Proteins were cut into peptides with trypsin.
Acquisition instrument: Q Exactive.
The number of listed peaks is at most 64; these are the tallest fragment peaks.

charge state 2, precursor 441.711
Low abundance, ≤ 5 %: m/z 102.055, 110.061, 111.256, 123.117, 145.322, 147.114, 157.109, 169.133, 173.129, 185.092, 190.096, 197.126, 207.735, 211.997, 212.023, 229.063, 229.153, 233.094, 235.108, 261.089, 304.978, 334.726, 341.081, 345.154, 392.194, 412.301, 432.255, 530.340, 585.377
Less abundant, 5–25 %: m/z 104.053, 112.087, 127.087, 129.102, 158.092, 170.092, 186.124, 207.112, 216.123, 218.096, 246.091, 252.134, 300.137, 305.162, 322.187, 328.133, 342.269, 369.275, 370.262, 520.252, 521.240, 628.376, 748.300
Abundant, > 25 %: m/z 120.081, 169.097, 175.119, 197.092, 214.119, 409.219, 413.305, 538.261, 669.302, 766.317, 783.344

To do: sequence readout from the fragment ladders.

The neutral mass is 881.407 Da for the 2+ precursor at m/z 441.711.

y fragments, read from the C-terminus, starting with one water and one proton (19.018):
y1 175.119: +156.101 = R
y2 322.187: +147.068 = F
y3 409.219: +87.032 = S
y4 538.261: +129.042 = E
y5 669.302: +131.041 = M
y6 783.344: +114.042 = N
MH+ exceeds the last y ion by 99.07, corresponding to V

With a calculated mass of 881.407 Da, VNMESFR is the matched peptide.

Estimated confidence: 0.99
Peaks accounted for: 669.302 is y5, 409.219 is y3, 783.344 is y6, 538.261 is y4, 120.081 is imm(F), 214.119 is b2, 175.119 is y1, 766.317 is y6-NH3, 197.092 is b2-NH3, 186.124 is a2, 158.092 is y1-NH3, 520.252 is y4-H2O, 328.133 is b3-NH3, 322.187 is y2, 104.053 is imm(M), 246.091 is NM internal, 218.096 is NM-CO internal, 305.162 is y2-NH3, 207.112 is SF-CO internal, 112.087 is imm(R-NH3), 521.240 is y4-NH3, 157.109 is y1-H2O, 235.108 is SF internal, 261.089 is ME internal, 102.055 is imm(E), 392.194 is y3-NH3, 233.094 is ME-CO internal